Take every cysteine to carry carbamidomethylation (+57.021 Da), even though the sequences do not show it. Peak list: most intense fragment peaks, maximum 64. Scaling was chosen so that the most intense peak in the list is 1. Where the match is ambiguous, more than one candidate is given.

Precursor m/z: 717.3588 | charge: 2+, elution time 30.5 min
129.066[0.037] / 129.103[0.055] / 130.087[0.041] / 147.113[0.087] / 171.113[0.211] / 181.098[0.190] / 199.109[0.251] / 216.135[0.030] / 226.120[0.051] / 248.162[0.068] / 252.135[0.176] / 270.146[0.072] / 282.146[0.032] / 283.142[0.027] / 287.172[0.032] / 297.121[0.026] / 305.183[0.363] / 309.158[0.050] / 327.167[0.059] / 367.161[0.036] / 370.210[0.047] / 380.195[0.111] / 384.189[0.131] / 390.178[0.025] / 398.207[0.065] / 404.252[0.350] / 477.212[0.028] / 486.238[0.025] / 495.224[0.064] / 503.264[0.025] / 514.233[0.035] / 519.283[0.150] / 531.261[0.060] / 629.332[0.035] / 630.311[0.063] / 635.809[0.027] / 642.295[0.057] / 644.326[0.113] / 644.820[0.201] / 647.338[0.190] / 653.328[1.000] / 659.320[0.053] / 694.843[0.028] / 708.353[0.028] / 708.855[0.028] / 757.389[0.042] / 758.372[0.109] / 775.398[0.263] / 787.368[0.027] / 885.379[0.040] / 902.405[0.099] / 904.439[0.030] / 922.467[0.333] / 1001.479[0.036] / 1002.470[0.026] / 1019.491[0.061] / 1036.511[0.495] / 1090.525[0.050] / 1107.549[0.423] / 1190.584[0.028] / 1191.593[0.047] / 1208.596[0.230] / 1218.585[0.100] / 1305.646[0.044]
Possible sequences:
1. GAPTANFQQDVGTK (0.99)
Modified residues: none | Chemical formula: C61H96N18O22 | Calculated monoisotopic mass: 1432.6947 Da | Error: +5.8 ppm | Bonds covered: 12 of 13 | Protein's organism: Homo sapiens | Observed mass: 1432.703 Da
Assignments: 129.07 b2; 129.10 y1-H2O; 130.09 y1-NH3; 147.11 y1; 171.11 int PT-CO; 181.10 int PT-H2O; 199.11 int PT; 226.12 b3; 248.16 y2; 252.14 int APT-H2O; 270.15 int APT; 287.17 y3-H2O; 305.18 y3; 309.16 b4-H2O; 327.17 b4; 370.21 a5; 380.20 b5-H2O; 384.19 int PTAN; 390.18 int NFQ; 398.21 b5; 404.25 y4; 495.22 b6-NH3; 519.28 y5; 531.26 int PTANF; 629.33 y6-H2O; 630.31 y6-NH3; 642.30 b7-NH3; 644.33 y12-H2O^2; 644.82 y12-NH3^2; 647.34 y6; 653.33 y12^2; 659.32 b7; 708.35 precursor-H2O^2; 708.86 precursor-H2O^2 isotope; 757.39 y7-H2O; 758.37 y7-NH3; 775.40 y7; 922.47 y8; 1019.49 y9-NH3; 1036.51 y9; 1090.53 y10-NH3; 1107.55 y10; 1190.58 y11-H2O; 1208.60 y11; 1305.65 y12

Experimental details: organism=Homo sapiens. The data were collected using HCD fragmentation.